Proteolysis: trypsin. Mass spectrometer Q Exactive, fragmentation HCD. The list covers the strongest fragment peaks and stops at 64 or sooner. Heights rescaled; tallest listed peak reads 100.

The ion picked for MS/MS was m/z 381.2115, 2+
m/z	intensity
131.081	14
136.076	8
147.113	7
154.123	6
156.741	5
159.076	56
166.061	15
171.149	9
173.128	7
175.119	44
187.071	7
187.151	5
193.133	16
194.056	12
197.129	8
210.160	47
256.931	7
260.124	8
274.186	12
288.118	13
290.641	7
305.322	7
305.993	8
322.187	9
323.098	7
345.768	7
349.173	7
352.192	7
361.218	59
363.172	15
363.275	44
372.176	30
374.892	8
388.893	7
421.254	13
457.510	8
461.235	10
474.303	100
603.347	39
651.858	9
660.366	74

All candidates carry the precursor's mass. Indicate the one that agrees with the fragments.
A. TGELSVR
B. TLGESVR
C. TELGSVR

A, peptide TGELSVR.

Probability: 99%
Marked peaks: [(175.119, "y1 +R"), (274.186, "y2 +V"), (361.218, "y3 +S"), (474.303, "y4 +L"), (603.347, "y5 +E"), (660.366, "y6 +G"), (159.076, "b2 +TG"), (288.118, "b3 +E"), (131.081, "a2"), (260.124, "a3"), (187.071, "int(GE)")]